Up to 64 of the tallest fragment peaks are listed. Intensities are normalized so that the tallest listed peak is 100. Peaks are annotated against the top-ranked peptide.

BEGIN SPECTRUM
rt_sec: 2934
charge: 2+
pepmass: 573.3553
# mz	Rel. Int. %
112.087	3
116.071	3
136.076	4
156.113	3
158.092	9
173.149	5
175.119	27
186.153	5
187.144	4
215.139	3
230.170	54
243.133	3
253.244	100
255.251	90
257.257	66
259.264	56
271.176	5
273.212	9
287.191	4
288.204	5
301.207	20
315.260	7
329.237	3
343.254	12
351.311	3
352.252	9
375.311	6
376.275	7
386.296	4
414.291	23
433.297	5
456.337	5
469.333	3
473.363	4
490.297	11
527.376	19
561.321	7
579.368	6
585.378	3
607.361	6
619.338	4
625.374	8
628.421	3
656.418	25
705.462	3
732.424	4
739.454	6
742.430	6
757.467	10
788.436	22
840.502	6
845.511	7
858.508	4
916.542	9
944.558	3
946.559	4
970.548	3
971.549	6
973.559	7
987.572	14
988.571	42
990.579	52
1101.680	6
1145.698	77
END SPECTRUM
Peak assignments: imm R-NH3 = 112.087; y_1-NH3 = 158.092; y_1 = 175.119; cleaved tag = 230.170; y_2-NH3 = 271.176; a_1 = 273.212; y_2 = 288.204; b_1 = 301.207; a_2 = 386.296; b_2 = 414.291; y_4 = 490.297; b_3 = 527.376; y_5 = 619.338; a_4 = 628.421; b_4 = 656.418; y_6 = 732.424; b_5-H2O = 739.454; b_5 = 757.467; b_6-H2O = 840.502; y_7 = 845.511; b_6 = 858.508
Ranking:
* (tmt)-AILETTLR - 90%
Formula: C48[13C]4H93N12[15N]O15
Calculated monoisotopic mass: 1144.7019 Da
Matched intensity: 27%
Cleavages seen: 7 of 7
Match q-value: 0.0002
Taxon: Pisum sativum

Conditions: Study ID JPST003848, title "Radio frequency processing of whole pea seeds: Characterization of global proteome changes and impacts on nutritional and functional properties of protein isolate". The sample derives from Lathyrus oleraceus subsp. oleraceus. Conditions of this sample: material: seed protein isolate. Peptides were produced with trypsin as the protease. Instrument used: Q Exactive.